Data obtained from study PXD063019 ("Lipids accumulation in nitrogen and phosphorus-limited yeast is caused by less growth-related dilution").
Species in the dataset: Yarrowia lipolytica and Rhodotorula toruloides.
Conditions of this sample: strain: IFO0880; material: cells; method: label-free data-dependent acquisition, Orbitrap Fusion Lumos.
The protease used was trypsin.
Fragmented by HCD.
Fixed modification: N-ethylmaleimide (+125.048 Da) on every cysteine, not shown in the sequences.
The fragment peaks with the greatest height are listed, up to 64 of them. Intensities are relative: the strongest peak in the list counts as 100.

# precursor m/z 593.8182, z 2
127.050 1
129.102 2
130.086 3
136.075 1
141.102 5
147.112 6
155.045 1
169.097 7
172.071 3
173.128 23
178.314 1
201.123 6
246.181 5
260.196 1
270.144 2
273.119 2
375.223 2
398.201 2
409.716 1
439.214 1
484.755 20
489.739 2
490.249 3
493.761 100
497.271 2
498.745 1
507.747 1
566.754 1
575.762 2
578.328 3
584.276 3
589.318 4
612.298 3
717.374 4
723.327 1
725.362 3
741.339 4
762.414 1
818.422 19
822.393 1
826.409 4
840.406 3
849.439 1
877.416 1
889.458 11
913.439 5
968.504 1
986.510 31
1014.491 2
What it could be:
  SLPATQVDEVK (99%)
Chemical formula: C51H87N13O19
Monoisotopic mass: 1185.6241 Da
Precursor mass error: -1.9 ppm
Backbone bonds with an ion: 9 of 10
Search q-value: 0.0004
Protein: Uncharacterized protein (FGENESH: predicted gene_8.72, A0A0K3CMG3)
Protein's organism: Rhodotorula toruloides
Measured neutral mass: 1185.622 Da
Residues the ladder does not order: S1-L2
Ion assignments:
y1	147.112
y2	246.181
y3	375.223
y4	490.249
y5	589.318
y6	717.374
y7	818.422
y7^2	409.716
y8	889.458
y9	986.510
y9^2	493.761
b2	201.123
y1-H2O	129.102
y1-NH3	130.086
y9-H2O	968.504
y9-H2O^2	484.755
a2	173.128
internal PA-CO	141.102
internal PA	169.097
internal PAT	270.144
internal PATQ	398.201
internal PATQV	497.271
internal PATQVD	612.298
Apparently also in the isolation window: GNTSTM(+15.99)GNFIK, charge 2, m/z 593.28; its peaks: b2 172.071, y2 260.196, b3 273.119, y5 578.328, y6 725.362, y7 826.409, y8 913.439, y9 1014.491